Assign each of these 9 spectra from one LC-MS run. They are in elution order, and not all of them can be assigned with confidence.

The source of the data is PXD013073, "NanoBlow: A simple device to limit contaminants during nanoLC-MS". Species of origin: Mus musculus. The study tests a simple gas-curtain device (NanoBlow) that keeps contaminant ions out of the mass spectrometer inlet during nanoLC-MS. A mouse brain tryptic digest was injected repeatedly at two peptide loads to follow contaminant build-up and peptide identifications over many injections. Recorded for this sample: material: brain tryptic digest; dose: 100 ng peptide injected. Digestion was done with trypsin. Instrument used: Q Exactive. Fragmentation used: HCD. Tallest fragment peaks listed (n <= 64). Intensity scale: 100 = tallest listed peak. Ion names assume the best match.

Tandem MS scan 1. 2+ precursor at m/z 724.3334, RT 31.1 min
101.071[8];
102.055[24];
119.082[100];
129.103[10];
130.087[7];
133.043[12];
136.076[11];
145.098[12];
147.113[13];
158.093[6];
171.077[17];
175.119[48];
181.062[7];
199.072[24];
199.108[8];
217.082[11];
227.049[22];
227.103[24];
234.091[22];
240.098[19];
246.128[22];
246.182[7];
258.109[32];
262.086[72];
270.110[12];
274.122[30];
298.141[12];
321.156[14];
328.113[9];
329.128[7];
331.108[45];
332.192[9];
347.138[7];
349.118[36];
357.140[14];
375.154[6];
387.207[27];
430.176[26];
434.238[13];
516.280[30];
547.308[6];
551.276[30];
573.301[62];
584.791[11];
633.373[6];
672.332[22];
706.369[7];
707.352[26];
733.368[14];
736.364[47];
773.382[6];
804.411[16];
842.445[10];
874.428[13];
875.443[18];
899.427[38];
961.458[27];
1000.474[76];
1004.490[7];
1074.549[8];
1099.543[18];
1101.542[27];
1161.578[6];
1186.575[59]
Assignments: 147.113 [y1 +K], 332.192 [y3 +GQ], 516.280 [y5 +PS], 573.301 [y6 +G], 736.364 [y7 +Y], 899.427 [y8 +Y], 1000.474 [y9 +T], 1099.543 [y10 +V], 1186.575 [y11 +S], 262.086 [b2 +TC(+57.02)], 349.118 [b3 +S], 129.103 [y1-H2O], 130.087 [y1-NH3], 584.791 [y11-H2O(2+)], 331.108 [b3-H2O], 430.176 [b4-H2O], 234.091 [a2], 329.128 [int. C(+57.02)SV-H2O], 347.138 [int. C(+57.02)SV], 101.071 [imm Q], 133.043 [imm C(cam)], 136.076 [imm Y]
Peptide matches:
- TC(+57.02)SVTYYGPSGQK: 0.99
Molecular formula: C62H94N16O22S
Protein's organism: Mus musculus

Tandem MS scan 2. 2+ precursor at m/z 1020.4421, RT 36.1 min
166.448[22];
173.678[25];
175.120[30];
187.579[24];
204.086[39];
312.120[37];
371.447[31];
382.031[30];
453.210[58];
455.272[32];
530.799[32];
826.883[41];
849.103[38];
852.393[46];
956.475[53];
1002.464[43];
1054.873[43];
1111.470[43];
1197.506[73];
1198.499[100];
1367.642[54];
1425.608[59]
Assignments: 175.120 [y1 +R], 453.210 [y3 +YD], 852.393 [y7], 1197.506 [y10 +SEE], 312.120 [b3-H2O]
Peptide matches:
- EEAGGGGGGGISEEEAAQYDR at M+1: 0.55

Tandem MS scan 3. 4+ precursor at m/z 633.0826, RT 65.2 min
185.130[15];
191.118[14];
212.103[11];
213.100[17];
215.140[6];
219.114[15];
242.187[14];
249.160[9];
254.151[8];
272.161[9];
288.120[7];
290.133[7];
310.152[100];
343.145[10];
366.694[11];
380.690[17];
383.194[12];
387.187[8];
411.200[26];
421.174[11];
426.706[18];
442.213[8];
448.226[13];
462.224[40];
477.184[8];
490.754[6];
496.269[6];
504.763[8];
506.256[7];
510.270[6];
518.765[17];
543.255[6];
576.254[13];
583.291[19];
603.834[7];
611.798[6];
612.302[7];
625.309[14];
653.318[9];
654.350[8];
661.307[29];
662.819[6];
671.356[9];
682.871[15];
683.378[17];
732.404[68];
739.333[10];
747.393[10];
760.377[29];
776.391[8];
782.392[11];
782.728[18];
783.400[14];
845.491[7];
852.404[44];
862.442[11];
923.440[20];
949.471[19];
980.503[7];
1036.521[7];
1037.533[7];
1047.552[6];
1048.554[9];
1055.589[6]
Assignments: 213.100 [y2 +GH], 310.152 [y3 +P], 411.200 [y4 +T], 510.270 [y5 +V], 852.404 [y8 +PNM], 426.706 [y8(2+)], 980.503 [y9 +K], 490.754 [y9(2+)], 603.834 [y11(2+) +LL], 682.871 [y13(2+) +GT], 747.393 [y14(2+) +E], 782.392 [y21(3+)], 185.130 [b2 +AL], 272.161 [b3 +S], 387.187 [b4 +D], 661.307 [b6 +HH], 760.377 [b7 +V], 380.690 [b7(2+)], 923.440 [b8 +Y], 462.224 [b8(2+)], 1036.521 [b9 +L], 518.765 [b9(2+)], 583.291 [b10(2+) +E], 611.798 [b11(2+) +G], 254.151 [b3-H2O], 653.318 [b12-H2O(2+)], 212.103 [int. PN], 215.140 [int. TL], 242.187 [int. LK], 288.120 [int. EGT], 343.145 [int. PNM], 442.213 [int. PNMV], 477.184 [int. SDHH], 612.302 [b11(2+)+i], 683.378 [y13(2+)+i], 782.728 [y21(3+)+i], 1037.533 [b9+i]
Peptide matches:
- ALSDHHVYLEGTLLKPNMVTPGH: 0.99
Molecular formula: C113H177N31O33S

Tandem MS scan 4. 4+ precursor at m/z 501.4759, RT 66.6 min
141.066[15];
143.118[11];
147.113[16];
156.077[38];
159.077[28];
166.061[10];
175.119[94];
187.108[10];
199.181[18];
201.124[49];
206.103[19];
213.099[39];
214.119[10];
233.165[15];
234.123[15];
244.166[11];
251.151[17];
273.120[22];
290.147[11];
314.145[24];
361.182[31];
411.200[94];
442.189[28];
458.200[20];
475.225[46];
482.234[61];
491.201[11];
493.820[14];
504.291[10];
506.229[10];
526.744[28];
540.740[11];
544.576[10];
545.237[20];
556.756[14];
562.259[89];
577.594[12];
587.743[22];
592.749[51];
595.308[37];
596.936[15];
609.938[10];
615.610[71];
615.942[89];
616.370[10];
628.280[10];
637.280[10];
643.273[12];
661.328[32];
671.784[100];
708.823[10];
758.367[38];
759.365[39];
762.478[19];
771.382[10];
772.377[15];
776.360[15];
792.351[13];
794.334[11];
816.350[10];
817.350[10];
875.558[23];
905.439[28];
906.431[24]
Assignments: 175.119 [y1 +R], 290.147 [y2 +D], 361.182 [y3 +A], 475.225 [y4 +N], 562.259 [y5 +S], 661.328 [y6 +V], 587.743 [y11(2+)], 637.280 [y12(2+) +V], 816.350 [y16(2+)], 159.077 [b2 +GT], 273.120 [b4 +GG], 458.200 [y4-NH3], 545.237 [y5-NH3], 628.280 [y12-H2O(2+)], 141.066 [b2-H2O], 214.119 [int. GGV]
Peptide matches:
- GTGGVDTAAVGGVFDVSNADR and a calcium ion in place of two protons (+37.947 Da), position not fixed by the fragments: 0.90
Protein's organism: Mus musculus

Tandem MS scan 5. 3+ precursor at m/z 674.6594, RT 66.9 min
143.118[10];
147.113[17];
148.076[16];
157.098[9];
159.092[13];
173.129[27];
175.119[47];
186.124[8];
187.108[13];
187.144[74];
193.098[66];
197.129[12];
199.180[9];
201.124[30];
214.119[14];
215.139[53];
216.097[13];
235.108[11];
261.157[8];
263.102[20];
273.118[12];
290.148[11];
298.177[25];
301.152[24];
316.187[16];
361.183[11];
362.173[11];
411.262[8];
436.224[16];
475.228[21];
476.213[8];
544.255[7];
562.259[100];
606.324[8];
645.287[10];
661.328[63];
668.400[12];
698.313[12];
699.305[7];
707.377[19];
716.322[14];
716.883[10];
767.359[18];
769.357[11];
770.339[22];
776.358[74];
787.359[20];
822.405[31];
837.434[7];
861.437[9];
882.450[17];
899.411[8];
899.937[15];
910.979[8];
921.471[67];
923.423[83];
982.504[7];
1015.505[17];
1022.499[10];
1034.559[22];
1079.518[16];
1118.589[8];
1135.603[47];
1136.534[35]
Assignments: 175.119 [y1 +R], 290.148 [y2 +D], 361.183 [y3 +A], 475.228 [y4 +N], 562.259 [y5 +S], 661.328 [y6 +V], 776.358 [y7 +D], 923.423 [y8 +F], 1022.499 [y9 +V], 1079.518 [y10 +G], 1136.534 [y11 +G], 216.097 [b2 +(+57.02)-GT], 273.118 [b3 +G], 645.287 [b7], 716.322 [b8 +A], 787.359 [b9 +A], 698.313 [b8-H2O], 769.357 [b9-H2O], 214.119 [int. GGV], 301.152 [int. VSN], 362.173 [int. VFD]
Peptide matches:
- (+57.02)-GTGGVDTAAVGGVFDVSNADR: 0.65
- GTGGVD(+57.02)TAAVGGVFDVSNADR: 0.10

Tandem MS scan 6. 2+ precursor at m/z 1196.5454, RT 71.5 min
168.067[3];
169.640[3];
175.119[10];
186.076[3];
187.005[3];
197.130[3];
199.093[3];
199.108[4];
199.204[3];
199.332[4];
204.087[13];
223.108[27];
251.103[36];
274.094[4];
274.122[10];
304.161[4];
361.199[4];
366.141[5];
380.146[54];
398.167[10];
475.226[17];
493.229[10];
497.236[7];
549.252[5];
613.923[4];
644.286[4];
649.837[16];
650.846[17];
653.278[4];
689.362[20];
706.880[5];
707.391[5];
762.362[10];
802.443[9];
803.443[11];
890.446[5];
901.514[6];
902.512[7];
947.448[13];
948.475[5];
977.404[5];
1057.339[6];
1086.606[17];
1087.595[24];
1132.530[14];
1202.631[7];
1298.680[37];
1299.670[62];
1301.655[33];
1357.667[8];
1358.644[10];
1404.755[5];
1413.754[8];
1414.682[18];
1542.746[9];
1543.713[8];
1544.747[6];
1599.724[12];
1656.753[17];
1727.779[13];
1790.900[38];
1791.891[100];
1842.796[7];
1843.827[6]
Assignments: 175.119 [y1 +R], 361.199 [y2 +W], 762.362 [y6], 947.448 [y9 +GGA], 1132.530 [y12 +GGA], 1414.682 [y16], 1542.746 [y18 +GA], 1599.724 [y19 +G], 1656.753 [y20 +G], 1727.779 [y21 +A], 1842.796 [y22 +D], 274.122 [b2 +LC(+57.02)], 549.252 [b4 +FQ], 977.404 [b10]
Peptide matches:
- LC(+57.02)FQDAGGGAGGPAGGAGGAGGTWWR at M+1: 0.90
Molecular formula: C103H147N33O32S
Protein's organism: Mus musculus

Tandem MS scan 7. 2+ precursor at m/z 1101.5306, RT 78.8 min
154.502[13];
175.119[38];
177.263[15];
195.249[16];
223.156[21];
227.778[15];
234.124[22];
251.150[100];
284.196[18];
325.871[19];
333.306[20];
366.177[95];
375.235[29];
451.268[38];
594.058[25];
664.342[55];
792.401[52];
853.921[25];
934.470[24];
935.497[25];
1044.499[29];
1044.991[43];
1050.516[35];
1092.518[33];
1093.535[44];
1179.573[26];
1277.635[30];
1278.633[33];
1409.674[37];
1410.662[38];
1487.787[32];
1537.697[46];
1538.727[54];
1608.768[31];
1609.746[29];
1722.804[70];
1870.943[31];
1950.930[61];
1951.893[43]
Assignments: 175.119 [y1 +R], 375.235 [y3 +SL], 935.497 [y8], 1050.516 [y9 +D], 1179.573 [y10 +E], 1278.633 [y11 +V], 1409.674 [y12 +M], 1608.768 [y14 +AQ], 1722.804 [y15 +N], 1950.930 [y17 +DI], 1044.499 [y18(2+) +H], 251.150 [b2 +LH], 366.177 [b3 +D], 664.342 [b6 +INA], 792.401 [b7 +Q], 223.156 [a2], 1092.518 [precursor-NH3(2+)]
Peptide matches:
- LHDINAQMVEDQGFLDSLR at M+1: 0.90
Molecular formula: C94H149N27O32S
Protein's organism: Mus musculus

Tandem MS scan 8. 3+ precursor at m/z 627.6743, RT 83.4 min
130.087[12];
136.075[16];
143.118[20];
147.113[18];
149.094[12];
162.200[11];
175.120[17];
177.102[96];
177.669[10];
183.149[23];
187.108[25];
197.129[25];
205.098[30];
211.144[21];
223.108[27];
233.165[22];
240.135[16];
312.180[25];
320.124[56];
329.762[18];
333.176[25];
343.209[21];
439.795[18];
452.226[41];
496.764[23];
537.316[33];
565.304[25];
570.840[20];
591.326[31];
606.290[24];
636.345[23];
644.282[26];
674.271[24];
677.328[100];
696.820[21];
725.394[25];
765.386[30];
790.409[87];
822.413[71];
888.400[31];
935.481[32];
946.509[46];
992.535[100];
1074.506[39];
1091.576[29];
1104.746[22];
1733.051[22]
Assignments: 147.113 [y1 +K], 333.176 [y3 +GE], 606.290 [y5 +C(+57.02)I], 677.328 [y6 +A], 790.409 [y7 +I], 946.509 [y9 +GV], 187.108 [b2 +VS], 452.226 [b4 +H(+57.02)A], 565.304 [b5 +L], 636.345 [b6 +A], 765.386 [b7 +E], 822.413 [b8 +G], 935.481 [b9 +L], 992.535 [b10 +G], 496.764 [b10(2+)], 1091.576 [b11 +V], 130.087 [y1-NH3], 537.316 [a5]
Peptide matches:
- VSH(+57.02)ALAEGLGVIAC(+57.02)IGEK: 0.60
- (+57.02)-VSHALAEGLGVIAC(+57.02)IGEK: 0.10

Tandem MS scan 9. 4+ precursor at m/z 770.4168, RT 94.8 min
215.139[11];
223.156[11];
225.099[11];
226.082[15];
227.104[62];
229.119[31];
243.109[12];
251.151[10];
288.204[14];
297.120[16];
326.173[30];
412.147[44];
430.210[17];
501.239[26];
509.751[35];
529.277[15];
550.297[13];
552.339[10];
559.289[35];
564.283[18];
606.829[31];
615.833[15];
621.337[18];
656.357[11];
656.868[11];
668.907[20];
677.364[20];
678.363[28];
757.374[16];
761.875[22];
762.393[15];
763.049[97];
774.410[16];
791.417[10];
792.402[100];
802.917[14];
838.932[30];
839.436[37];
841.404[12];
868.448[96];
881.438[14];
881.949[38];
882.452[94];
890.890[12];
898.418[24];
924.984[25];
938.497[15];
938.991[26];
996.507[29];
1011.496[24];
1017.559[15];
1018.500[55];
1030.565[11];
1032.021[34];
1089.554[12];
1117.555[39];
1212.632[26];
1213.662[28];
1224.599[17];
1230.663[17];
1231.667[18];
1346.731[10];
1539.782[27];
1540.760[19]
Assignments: 898.418 [y9], 1011.496 [y10 +I], 1224.599 [y12 +NV], 1539.782 [y15 +PAF], 868.448 [y17(2+) +PV], 924.984 [y18(2+) +L], 251.151 [b2 +HI], 550.297 [b5 +ADL], 621.337 [b6 +A], 678.363 [b7 +G], 792.402 [b8 +N], 1018.500 [b10 +PE], 509.751 [b10(2+)], 1117.555 [b11 +V], 559.289 [b11(2+)], 1230.663 [b12 +I], 615.833 [b12(2+)], 761.875 [y15-NH3(2+)], 501.239 [b10-NH3(2+)], 1212.632 [b12-H2O], 606.829 [b12-H2O(2+)], 223.156 [a2], 227.104 [int. PE], 229.119 [int. DL], 243.109 [int. AGN], 326.173 [int. PEV], 430.210 [int. PAFN], 529.277 [int. PAFNV], 552.339 [int. PEVIL], 1231.667 [b12+i]
Peptide matches:
- HIADLAGNPEVILPVPAFNVINGGSH(+57.02)AGNK: 0.35